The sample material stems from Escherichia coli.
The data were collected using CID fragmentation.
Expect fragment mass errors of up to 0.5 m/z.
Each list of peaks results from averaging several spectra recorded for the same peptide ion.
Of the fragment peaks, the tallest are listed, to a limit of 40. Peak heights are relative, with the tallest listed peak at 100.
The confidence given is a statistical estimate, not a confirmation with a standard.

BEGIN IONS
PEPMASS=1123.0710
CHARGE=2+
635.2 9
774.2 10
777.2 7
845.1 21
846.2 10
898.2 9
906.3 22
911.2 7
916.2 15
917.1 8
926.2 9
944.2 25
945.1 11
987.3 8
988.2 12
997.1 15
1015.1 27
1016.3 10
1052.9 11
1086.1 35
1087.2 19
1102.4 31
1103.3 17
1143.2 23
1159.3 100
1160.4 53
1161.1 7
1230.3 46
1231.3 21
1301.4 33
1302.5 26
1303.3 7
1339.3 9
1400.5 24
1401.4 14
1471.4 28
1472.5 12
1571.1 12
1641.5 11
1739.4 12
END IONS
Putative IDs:
1) FGVSAAAAVAVAAGPVEAAEEKTE, 99%
Monoisotopic mass: 2244.1274 Da | Protein: Large ribosomal subunit protein bL12 (rplL, P0A7K2) | Protein positions: 31-54 | Species: Escherichia coli | Residues whose order the peaks leave open: F1-A7, A8-V9, P15-V16, E21-E24
Identified fragments:
| m/z | ion |
|---|---|
| 635.2 | y5 |
| 774.2 | b9 |
| 777.2 | y7 |
| 845.1 | b10 |
| 846.2 | b10 isotope |
| 906.3 | y8 |
| 916.2 | a11 |
| 926.2 | b11-H2O |
| 944.2 | b11 |
| 945.1 | b11 isotope |
| 988.2 | y9-NH3 |
| 1015.1 | b12 |
| 1086.1 | b13 |
| 1087.2 | b13 isotope |
| 1102.4 | y10 |
| 1103.3 | y10 isotope |
| 1143.2 | b14 |
| 1159.3 | y11 |
| 1160.4 | y11 isotope |
| 1230.3 | y12 |
| 1231.3 | y12 isotope |
| 1301.4 | y13 |
| 1302.5 | y13 isotope |
| 1339.3 | b16 |
| 1400.5 | y14 |
| 1401.4 | y14 isotope |
| 1471.4 | y15 |
| 1472.5 | y15 isotope |
| 1641.5 | y17 |
| 1739.4 | b20 |